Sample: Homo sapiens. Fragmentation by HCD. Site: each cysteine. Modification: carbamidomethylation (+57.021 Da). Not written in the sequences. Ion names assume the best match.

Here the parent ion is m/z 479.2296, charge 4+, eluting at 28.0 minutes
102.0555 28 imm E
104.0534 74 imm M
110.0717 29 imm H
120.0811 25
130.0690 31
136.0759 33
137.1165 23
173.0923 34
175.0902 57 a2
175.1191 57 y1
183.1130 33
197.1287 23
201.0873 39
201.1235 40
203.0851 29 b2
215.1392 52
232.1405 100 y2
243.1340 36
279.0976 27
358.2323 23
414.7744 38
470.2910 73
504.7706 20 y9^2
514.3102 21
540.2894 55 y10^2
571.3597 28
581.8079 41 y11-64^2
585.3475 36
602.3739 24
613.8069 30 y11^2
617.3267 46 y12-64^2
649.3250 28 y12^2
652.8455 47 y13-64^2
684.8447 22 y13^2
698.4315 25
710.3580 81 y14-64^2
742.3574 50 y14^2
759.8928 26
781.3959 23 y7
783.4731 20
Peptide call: MAEVDAAM[Oxidation]AARPHSIDGR (0.99)
Modifications: oxidation on M8 | Theoretical neutral mass: 1912.8884 Da | Precursor error: +0.5 ppm | Share of listed intensity explained: 54% | Cleavages seen: 10 of 17 | Source protein: Heterogeneous nuclear ribonucleoproteins A2/B1 (HNRNPA2B1, P22626) | Observed mass: 1912.889 Da